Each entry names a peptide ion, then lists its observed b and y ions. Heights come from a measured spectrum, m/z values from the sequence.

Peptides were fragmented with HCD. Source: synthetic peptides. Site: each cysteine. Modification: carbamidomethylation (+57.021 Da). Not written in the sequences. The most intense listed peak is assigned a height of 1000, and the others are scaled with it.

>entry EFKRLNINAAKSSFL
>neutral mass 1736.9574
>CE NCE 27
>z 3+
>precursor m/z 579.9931
ProductMz	Relative intensity	Annotation
132.102	318	y1
279.170	136	y2
581.329	1000	y5
643.372	45	b11++
652.366	182	y6
667.383	45	y12++
723.404	227	y7
731.430	136	y13++
837.446	136	y8

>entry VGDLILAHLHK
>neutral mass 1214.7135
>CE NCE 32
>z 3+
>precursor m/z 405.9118
ProductMz	Relative intensity	Annotation
147.113	200	y1
157.097	200	b2
267.661	40	y4++
272.124	160	b3
284.172	560	y2
303.180	40	y5++
359.722	140	y6++
385.208	30	b4
397.256	260	y3
416.264	170	y7++
472.806	100	y8++
498.292	20	b5
530.319	50	y9++
534.315	300	y4
535.311	80	b10++
558.830	160	y10++
605.352	660	y5
718.436	1000	y6
831.520	290	y7
944.604	30	y8

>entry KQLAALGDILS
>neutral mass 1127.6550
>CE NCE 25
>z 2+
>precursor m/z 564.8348
ProductMz	Relative intensity	Annotation
106.050	50	y1
219.134	340	y2
370.245	30	b3
399.229	180	b8++
441.282	50	b4
455.771	300	b9++
504.266	20	y5
512.319	250	b5
617.350	30	y6
625.403	110	b6
682.425	20	b7
688.388	20	y7
797.452	430	b8
910.536	1000	b9
1023.620	60	b10

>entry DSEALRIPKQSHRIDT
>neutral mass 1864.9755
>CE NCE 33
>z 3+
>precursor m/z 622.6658
ProductMz	Relative intensity	Annotation
120.066	60	y1
203.066	350	b2
235.092	20	y2
321.172	40	y5++
332.109	190	b3
336.669	100	b6++
364.688	60	y6++
403.146	130	b4
428.717	100	y7++
492.765	30	y8++
504.278	110	y4
541.291	250	y9++
569.814	230	b10++
597.833	30	y10++
613.330	30	b11++
641.337	240	y5
672.331	310	b6
675.884	230	y11++
681.860	70	b12++
728.369	650	y6
732.426	490	y12++
767.944	1000	y13++
785.415	320	b7
816.452	50	b14++
832.466	760	y14++
856.427	450	y7
873.966	40	b15++
875.982	60	y15++
984.522	70	y8
1010.563	210	b9
1081.575	100	y9

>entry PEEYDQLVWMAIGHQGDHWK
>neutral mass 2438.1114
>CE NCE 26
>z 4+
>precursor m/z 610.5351
ProductMz	Relative intensity	Annotation
147.113	10	y1
227.103	20	b2
333.192	40	y2
356.145	40	b3
427.205	10	y11+++
454.212	10	y7++
470.251	40	y3
482.723	50	y8++
489.231	90	y12+++
519.209	40	b4
522.254	30	y13+++
539.265	70	y9++
574.783	300	y10++
634.235	100	b5
640.304	380	y11++
642.299	20	y5
733.343	1000	y12++
762.294	330	b6
770.358	30	y6
782.878	300	y13++
839.420	50	y14++
875.378	280	b7
907.417	20	y7
964.438	80	y8
974.447	100	b8
1077.522	20	y9
1148.560	20	y10
1160.526	20	b9

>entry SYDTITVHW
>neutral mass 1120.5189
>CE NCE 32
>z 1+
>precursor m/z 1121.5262
ProductMz	Relative intensity	Annotation
251.103	90	b2
342.156	1000	y2
366.130	130	b3
441.224	120	y3
467.177	280	b4
542.272	190	y4
580.261	70	b5
681.309	140	b6
871.431	120	y7
917.436	90	b8